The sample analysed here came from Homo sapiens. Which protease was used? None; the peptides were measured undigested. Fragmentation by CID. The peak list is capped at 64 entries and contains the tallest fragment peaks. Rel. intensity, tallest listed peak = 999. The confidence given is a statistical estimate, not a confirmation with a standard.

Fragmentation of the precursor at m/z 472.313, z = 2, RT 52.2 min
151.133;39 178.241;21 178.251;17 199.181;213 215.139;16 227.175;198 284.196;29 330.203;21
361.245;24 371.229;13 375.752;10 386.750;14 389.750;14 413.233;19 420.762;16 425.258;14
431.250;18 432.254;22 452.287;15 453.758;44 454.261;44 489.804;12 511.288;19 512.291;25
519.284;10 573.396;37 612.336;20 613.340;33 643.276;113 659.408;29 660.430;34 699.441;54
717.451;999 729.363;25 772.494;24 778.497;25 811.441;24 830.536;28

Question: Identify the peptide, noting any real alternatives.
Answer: LLGSVLTIK 95%

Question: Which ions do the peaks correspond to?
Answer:
- a2, 199.181
- internal-LT, 215.139
- b2, 227.175
- b3, 284.196
- y3, 361.245
- b4, 371.229
- b5-18, 452.287
- y5, 573.396
- y6, 660.430
- y7-18, 699.441
- y7, 717.451
- y8, 830.536
Probable second peptide in the scan: VPQVSTPTL/2 at m/z 471.27, with y3 330.203, y4 431.250, b5 511.288, b6 612.336